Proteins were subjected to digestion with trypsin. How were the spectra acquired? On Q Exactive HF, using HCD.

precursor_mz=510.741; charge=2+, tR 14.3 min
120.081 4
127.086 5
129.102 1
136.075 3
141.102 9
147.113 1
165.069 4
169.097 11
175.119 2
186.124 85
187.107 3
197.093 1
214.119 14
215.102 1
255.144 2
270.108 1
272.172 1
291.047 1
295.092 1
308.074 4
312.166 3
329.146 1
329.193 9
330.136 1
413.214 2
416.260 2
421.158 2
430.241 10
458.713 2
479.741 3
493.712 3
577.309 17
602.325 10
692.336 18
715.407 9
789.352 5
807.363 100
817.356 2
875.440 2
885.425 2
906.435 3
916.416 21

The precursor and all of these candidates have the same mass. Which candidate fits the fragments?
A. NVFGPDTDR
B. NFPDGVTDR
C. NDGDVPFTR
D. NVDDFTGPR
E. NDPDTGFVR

D fits best.

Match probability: 99%
Peak identities:
m/z 120.081: imm F
m/z 175.119: y1
m/z 186.124: a2
m/z 187.107: int VD-CO
m/z 197.093: b2-NH3
m/z 214.119: b2
m/z 215.102: int VD
m/z 255.144: y2-NH3
m/z 272.172: y2
m/z 312.166: y3-NH3
m/z 329.146: b3
m/z 329.193: y3
m/z 413.214: y4-NH3
m/z 430.241: y4
m/z 577.309: y5
m/z 692.336: y6
m/z 789.352: y7-H2O
m/z 807.363: y7
m/z 906.435: y8